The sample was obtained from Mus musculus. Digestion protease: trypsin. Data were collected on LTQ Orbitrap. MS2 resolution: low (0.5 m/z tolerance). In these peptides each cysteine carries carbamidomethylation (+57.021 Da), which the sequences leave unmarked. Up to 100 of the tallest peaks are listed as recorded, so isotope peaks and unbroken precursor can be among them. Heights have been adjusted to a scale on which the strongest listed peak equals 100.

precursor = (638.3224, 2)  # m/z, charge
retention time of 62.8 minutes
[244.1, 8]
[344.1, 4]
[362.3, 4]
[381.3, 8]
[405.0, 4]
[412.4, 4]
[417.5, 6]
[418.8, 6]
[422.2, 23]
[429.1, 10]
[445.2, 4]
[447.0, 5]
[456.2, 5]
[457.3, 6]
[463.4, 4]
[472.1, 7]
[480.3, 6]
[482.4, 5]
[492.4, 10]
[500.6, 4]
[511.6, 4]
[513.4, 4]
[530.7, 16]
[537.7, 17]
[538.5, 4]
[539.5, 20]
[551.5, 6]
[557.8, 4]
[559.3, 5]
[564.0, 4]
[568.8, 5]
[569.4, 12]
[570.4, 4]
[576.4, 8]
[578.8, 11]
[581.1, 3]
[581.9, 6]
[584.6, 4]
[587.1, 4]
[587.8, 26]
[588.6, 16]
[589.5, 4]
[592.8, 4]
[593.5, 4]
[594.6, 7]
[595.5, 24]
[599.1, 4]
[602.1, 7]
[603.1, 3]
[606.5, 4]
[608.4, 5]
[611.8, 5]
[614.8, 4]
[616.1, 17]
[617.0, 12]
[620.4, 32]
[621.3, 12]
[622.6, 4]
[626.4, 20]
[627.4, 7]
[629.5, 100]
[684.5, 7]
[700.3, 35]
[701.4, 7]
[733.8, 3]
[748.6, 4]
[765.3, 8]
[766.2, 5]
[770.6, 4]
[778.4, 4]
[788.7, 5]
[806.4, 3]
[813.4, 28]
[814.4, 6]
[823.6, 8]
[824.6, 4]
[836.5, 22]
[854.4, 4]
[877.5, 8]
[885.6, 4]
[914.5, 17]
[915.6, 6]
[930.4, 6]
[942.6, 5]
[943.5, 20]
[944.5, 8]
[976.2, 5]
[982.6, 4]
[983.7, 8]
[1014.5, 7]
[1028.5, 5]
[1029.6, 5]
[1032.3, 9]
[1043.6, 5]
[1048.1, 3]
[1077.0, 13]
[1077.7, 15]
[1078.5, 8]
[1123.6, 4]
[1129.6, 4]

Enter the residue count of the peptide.
Residues: 11.

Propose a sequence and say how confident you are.
TPYTIMFGPDK(+6) 99%

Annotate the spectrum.
362.3	b3
422.2	y4
445.2	b4-H2O
539.5	y9++
569.4	y5
570.4	y5 iso1
576.4	b5
578.8	y10-H2O++
587.8	y10++
629.5	precursor-H2O++
700.3	y6
701.4	y6 iso1
813.4	y7
814.4	y7 iso1
854.4	b7
914.5	y8
915.6	y8 iso1
1077.7	y9
1078.5	y9 iso1
1123.6	b10

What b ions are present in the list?
b3, b5, b7 and b10.

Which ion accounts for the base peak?
m/z: 629.5 | Ion: precursor-H2O++ | Description: the whole peptide after loss of water

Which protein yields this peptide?
Calnexin (Canx, P35564), residues 184 to 194.